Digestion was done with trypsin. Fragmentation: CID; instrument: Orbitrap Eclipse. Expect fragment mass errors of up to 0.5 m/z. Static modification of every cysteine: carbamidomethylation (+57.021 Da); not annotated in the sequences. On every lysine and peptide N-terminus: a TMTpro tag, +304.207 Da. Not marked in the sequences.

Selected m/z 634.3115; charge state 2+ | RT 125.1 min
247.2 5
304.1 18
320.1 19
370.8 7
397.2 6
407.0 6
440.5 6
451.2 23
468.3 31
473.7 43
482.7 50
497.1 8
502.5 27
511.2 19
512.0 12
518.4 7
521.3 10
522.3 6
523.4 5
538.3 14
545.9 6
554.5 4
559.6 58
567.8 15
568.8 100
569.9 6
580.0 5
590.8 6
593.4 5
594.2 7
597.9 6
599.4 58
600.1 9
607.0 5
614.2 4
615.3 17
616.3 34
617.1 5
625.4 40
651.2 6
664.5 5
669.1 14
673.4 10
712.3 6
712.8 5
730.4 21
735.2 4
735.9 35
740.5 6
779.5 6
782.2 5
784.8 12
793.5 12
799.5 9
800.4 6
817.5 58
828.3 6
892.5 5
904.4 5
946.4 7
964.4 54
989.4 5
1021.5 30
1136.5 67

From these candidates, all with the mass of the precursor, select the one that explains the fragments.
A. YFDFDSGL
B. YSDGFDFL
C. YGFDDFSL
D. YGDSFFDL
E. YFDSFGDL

YFDSFGDL, listed as E. b and y ions with a match: 6 for A, 5 for B, 3 for C, 5 for D and 12 for E.

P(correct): 99%
Labelled peaks: 247.2: y2, 304.1: y3, 451.2: y4, 538.3: y5, 468.3: b1, 615.3: b2, 730.4: b3, 817.5: b4, 964.4: b5, 1021.5: b6, 1136.5: b7, 712.3: b3-H2O, 799.5: b4-H2O, 946.4: b5-H2O, 625.4: parent-H2O^2